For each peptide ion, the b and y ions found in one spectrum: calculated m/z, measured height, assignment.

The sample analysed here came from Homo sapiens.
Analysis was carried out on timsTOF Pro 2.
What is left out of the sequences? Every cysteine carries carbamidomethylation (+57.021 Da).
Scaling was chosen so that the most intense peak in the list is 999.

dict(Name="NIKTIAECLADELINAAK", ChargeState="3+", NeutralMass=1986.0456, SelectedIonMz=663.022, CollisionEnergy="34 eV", peak_list={228.1343: (256, "b2"), 289.1870: (256, "y3"), 356.2292: (141, "b3"), 385.7240: (269, "b7^2"), 403.2299: (577, "y4"), 457.2769: (166, "b4"), 465.7393: (999, "b8^2"), 516.3140: (333, "y5"), 570.3610: (474, "b5"), 615.3134: (577, "b11^2"), 629.3981: (141, "y6"), 641.3981: (640, "b6"), 709.3532: (154, "y13^2"), 758.4407: (320, "y7"), 770.4407: (435, "b7"), 873.4677: (743, "y8"), 930.4713: (628, "b8"), 944.5048: (833, "y9"), 1057.5887: (282, "y10"), 1114.5925: (141, "b10"), 1217.6195: (269, "y11"), 1229.6195: (563, "b11")})

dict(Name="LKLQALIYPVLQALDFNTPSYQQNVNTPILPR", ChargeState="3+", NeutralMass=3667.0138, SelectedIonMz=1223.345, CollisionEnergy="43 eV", peak_list={272.1717: (276, "y2"), 385.2558: (328, "y3"), 498.3398: (179, "y4"), 554.3661: (164, "b5"), 570.3630: (365, "b10^2"), 595.3926: (999, "y5"), 640.3595: (320, "y11^2"), 667.4501: (75, "b6"), 690.9343: (164, "b12^2"), 696.4403: (343, "y6"), 780.5342: (395, "b7"), 782.9949: (194, "b14^2"), 810.4832: (306, "y7"), 813.9335: (485, "y14^2"), 864.4574: (276, "y15^2"), 909.5516: (268, "y8"), 914.0426: (380, "b16^2"), 943.5975: (179, "b8"), 971.0640: (306, "b17^2"), 995.0131: (194, "y17^2"), 1021.5879: (470, "b18^2"), 1023.5945: (209, "y9"), 1052.5265: (75, "y18^2"), 1109.0686: (373, "y19^2"), 1113.6302: (634, "b20^2"), 1139.7188: (343, "b10"), 1144.5872: (75, "y20^2"), 1151.6531: (171, "y10"), 1195.1620: (97, "b21^2"), 1252.8027: (157, "b11"), 1259.1913: (283, "b22^2"), 1265.1584: (75, "y22^2"), 1279.7117: (313, "y11"), 1323.2205: (75, "b23^2"), 1363.2190: (75, "y24^2"), 1380.2419: (380, "b24^2"), 1380.8613: (82, "b12"), 1429.7762: (157, "b25^2"), 1442.7750: (291, "y12"), 1444.7507: (268, "y25^2"), 1451.8984: (186, "b13"), 1529.8071: (75, "y13"), 1537.3215: (328, "b27^2"), 1626.8599: (97, "y14"), 1642.3899: (194, "b29^2"), 1680.0094: (89, "b15"), 1698.9319: (157, "b30^2")})

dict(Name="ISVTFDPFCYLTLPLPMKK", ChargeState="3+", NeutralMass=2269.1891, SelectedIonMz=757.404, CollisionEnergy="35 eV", peak_list={401.2395: (722, "b4"), 406.2483: (891, "y3"), 503.3010: (815, "y4"), 548.3079: (400, "b5"), 616.3851: (169, "y5"), 663.3348: (154, "b6"), 713.4379: (692, "y6"), 804.4380: (999, "y13^2"), 826.5219: (569, "y7"), 861.9515: (461, "y14^2"), 907.4560: (154, "b8"), 927.5696: (184, "y8"), 935.4857: (323, "y15^2"), 986.0096: (323, "y16^2"), 1035.5438: (215, "y17^2"), 1040.6537: (169, "y9"), 1079.0598: (707, "y18^2"), 1203.7170: (154, "y10")})

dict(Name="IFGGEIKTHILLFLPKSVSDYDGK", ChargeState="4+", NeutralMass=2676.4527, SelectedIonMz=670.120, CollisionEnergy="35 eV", peak_list={373.2158: (147, "b7^2"), 482.2245: (573, "y4"), 492.2691: (911, "b9^2"), 499.7431: (367, "y9^2"), 504.2453: (500, "b5"), 548.2695: (470, "y10^2"), 605.3531: (999, "b11^2"), 678.3457: (411, "y12^2"), 684.2835: (294, "y6"), 783.3519: (338, "y7"), 870.3840: (455, "y8"), 1095.5317: (558, "y10"), 1208.6157: (573, "y11"), 1209.6990: (382, "b11")})

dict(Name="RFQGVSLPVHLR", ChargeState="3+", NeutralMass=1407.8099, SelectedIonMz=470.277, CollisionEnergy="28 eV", peak_list={288.2030: (322, "y2"), 304.1768: (479, "b2"), 411.2532: (223, "y7^2"), 425.2619: (652, "y3"), 489.2568: (248, "b4"), 524.3303: (768, "y4"), 588.3253: (380, "b5"), 621.3831: (999, "y5"), 675.3573: (91, "b6"), 734.4672: (198, "y6"), 788.4413: (173, "b7"), 821.4992: (396, "y7")})

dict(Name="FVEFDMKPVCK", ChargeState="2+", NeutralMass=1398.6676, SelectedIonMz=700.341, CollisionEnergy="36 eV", peak_list={247.1441: (365, "b2"), 307.1435: (325, "y2"), 376.1867: (301, "b3"), 406.2119: (357, "y3"), 503.2646: (999, "y4"), 631.3596: (404, "y5"), 638.2820: (262, "b5"), 762.4001: (111, "y6"), 769.3225: (87, "b6"), 877.4270: (309, "y7"), 994.4703: (95, "b8"), 1024.4955: (325, "y8"), 1093.5387: (190, "b9"), 1153.5381: (357, "y9")})

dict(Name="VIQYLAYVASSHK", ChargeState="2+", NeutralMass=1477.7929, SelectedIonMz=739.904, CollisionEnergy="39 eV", peak_list={213.1598: (155, "b2"), 284.1717: (243, "y2"), 341.2183: (933, "b3"), 371.2037: (378, "y3"), 458.2358: (490, "y4"), 504.2816: (589, "b4"), 529.2729: (739, "y5"), 617.3657: (140, "b5"), 628.3413: (716, "y6"), 688.4028: (117, "b6"), 791.4046: (864, "y7"), 851.4662: (109, "b7"), 862.4418: (999, "y8"), 950.5346: (34, "b8"), 975.5258: (765, "y9"), 1021.5717: (15, "b9"), 1108.6038: (31, "b10"), 1138.5891: (549, "y10"), 1266.6477: (209, "y11"), 1379.7318: (35, "y12")})

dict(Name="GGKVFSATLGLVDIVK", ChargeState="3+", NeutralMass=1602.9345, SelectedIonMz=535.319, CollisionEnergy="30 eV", peak_list={246.1812: (649, "y2"), 342.2136: (688, "b4"), 359.2653: (130, "y3"), 474.2922: (726, "y4"), 573.3607: (441, "y5"), 576.3140: (739, "b6"), 647.3511: (169, "b7"), 686.4447: (610, "y6"), 743.4662: (688, "y7"), 748.3988: (999, "b8"), 856.5502: (143, "y8"), 957.5979: (260, "y9")})

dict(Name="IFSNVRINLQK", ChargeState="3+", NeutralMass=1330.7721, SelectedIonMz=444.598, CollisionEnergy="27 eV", peak_list={261.1598: (568, "b2"), 472.7693: (636, "b8^2"), 492.8011: (999, "y8^2"), 536.3171: (590, "y9^2"), 717.4042: (590, "b6"), 771.4835: (636, "y6"), 870.5519: (250, "y7"), 944.5312: (659, "b8"), 1071.6270: (772, "y9")})

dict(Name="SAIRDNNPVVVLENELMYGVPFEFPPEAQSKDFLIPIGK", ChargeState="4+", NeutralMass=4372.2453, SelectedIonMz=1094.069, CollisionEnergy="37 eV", peak_list={414.2711: (773, "y4"), 434.7172: (613, "b8^2"), 484.2514: (173, "b9^2"), 533.7856: (346, "b10^2"), 583.3198: (999, "b11^2"), 639.8619: (706, "b12^2"), 761.4046: (586, "b14^2"), 825.9259: (573, "b15^2"), 882.4680: (493, "b16^2"), 947.9882: (306, "b17^2"), 967.4955: (320, "b9"), 1029.5199: (373, "b18^2"), 1058.0306: (186, "b19^2"), 1066.5640: (426, "b10"), 1080.5724: (586, "y19^2"), 1107.5648: (693, "b20^2"), 1130.1067: (133, "y20^2"), 1158.6173: (599, "y21^2"), 1165.6324: (160, "b11"), 1240.1490: (453, "y22^2"), 1278.7164: (893, "b12"), 1305.6693: (266, "y23^2"), 1362.2113: (320, "y24^2"), 1407.7590: (320, "b13"), 1426.7325: (386, "y25^2"), 1483.7540: (280, "y26^2"), 1521.8020: (346, "b14"), 1548.2754: (506, "y27^2"), 1639.9054: (759, "y15")})